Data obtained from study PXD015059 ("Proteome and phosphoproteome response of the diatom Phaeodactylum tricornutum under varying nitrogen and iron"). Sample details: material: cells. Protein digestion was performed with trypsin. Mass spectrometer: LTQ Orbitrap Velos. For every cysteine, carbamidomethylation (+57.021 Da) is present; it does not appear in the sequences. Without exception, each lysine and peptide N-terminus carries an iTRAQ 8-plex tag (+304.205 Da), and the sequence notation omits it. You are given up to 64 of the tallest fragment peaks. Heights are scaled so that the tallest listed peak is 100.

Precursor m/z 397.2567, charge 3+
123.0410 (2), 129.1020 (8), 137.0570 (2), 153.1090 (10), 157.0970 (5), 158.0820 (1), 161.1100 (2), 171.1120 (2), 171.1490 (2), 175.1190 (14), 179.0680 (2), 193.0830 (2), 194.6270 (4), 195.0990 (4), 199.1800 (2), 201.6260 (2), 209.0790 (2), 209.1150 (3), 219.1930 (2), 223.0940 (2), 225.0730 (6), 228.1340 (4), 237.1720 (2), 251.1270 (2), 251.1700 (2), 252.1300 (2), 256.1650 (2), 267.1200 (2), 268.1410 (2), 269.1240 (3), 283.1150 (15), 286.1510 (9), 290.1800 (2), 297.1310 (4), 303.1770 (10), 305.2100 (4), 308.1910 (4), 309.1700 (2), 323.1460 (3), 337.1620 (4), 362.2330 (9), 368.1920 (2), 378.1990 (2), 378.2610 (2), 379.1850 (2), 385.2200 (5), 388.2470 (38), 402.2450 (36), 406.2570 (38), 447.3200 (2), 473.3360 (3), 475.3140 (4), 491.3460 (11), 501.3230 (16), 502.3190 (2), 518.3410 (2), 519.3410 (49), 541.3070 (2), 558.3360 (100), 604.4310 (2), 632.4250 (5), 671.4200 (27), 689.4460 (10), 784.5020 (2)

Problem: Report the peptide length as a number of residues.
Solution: Number of residues: 8.

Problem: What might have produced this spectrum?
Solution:
1. TLLGVVQR (99%)

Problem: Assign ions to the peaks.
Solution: 129.1020 int(GV-CO), 157.0970 int(GV), 171.1120 int(LG), 175.1190 y1, 201.6260 y3(2+), 228.1340 int(VQ), 256.1650 int(GVV), 286.1510 y2-NH3, 303.1770 y2, 305.2100 cleaved tag, 378.2610 a1, 385.2200 y3-NH3, 402.2450 y3, 406.2570 b1, 491.3460 a2, 519.3410 b2, 541.3070 y5-NH3, 558.3360 y5, 604.4310 a3, 632.4250 b3, 671.4200 y6, 689.4460 b4, 784.5020 y7

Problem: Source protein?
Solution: Translation initiation factor eIF2B subunit alpha (PTTT1_LOCUS46245, A0A8J9SHF2), residues 6 to 13.